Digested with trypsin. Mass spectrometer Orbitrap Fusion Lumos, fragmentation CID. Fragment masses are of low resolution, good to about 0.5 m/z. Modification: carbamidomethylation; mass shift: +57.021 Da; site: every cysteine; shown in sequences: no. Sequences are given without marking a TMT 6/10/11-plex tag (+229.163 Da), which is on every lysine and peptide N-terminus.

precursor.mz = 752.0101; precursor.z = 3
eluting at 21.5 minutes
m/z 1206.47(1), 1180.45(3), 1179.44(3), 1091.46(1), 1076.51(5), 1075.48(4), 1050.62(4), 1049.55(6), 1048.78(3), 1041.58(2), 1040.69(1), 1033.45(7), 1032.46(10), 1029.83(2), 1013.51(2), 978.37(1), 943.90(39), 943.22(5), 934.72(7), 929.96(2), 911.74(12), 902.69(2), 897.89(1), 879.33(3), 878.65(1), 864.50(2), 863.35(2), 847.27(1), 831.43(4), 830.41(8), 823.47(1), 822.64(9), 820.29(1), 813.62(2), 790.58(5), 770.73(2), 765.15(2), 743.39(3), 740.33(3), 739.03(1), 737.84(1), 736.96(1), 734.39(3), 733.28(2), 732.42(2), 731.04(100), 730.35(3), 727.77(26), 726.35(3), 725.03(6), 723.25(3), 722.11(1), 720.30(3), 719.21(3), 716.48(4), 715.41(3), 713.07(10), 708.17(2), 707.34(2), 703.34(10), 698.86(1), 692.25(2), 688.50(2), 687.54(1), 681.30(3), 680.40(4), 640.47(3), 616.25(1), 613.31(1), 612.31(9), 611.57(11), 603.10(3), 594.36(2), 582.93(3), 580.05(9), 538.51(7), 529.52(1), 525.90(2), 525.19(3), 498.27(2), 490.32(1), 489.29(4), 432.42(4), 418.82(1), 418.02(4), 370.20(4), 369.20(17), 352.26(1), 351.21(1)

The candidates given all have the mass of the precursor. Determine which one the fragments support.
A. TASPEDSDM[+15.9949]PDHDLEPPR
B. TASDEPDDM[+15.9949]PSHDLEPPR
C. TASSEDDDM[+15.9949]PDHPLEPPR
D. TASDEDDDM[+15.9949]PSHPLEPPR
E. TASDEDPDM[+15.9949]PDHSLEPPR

Chosen: A (TASPEDSDM[+15.9949]PDHDLEPPR). Matched fragment ions of the b and y series: 21 for A, 15 for B, 13 for C, 12 for D and 12 for E.

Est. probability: 0.99
Marked peaks:
369.20,y_3
370.20,y_3 iso1
489.29,b_3
490.32,b_3 iso1
498.27,y_4
713.07,y_12 2+
715.41,b_5
726.35,y_6
822.64,b_13 2+
830.41,b_6
831.43,b_6 iso1
943.90,b_15 2+
1032.46,b_8
1033.45,b_8 iso1
1075.48,y_9
1179.44,b_9